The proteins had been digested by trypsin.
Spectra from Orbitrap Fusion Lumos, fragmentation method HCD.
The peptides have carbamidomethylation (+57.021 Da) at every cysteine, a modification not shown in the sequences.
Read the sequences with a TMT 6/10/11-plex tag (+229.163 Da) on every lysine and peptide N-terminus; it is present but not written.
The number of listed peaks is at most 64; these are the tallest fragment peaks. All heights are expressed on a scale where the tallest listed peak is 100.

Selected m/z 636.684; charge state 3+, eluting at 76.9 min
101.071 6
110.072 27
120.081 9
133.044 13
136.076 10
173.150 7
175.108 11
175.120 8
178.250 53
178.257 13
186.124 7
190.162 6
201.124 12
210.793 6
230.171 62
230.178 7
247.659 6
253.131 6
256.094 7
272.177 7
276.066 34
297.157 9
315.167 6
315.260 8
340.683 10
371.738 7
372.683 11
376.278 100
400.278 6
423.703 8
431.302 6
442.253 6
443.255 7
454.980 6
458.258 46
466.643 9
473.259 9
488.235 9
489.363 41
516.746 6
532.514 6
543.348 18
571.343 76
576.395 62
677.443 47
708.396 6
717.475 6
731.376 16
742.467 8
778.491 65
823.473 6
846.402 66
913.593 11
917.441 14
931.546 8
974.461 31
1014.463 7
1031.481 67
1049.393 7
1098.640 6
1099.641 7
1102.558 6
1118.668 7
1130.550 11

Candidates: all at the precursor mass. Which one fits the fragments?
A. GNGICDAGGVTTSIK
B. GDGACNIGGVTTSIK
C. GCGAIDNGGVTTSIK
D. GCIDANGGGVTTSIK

Answer: A, GNGICDAGGVTTSIK.

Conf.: high, 99%
Fragment assignments: 376.278: y1+, 489.363: y2+, 576.395: y3+, 677.443: y4+, 778.491: y5+, 458.258: b3+, 571.343: b4+, 731.376: b5+, 846.402: b6+, 917.441: b7+, 974.461: b8+, 1031.481: b9+, 1130.550: b10+, 1014.463: b9-NH3+, 543.348: a4+, 1102.558: a10+, 201.124: int(VT), 276.066: int(CD), 315.167: int(GGVT), 133.044: Imm-C(cam), 230.171: whole tag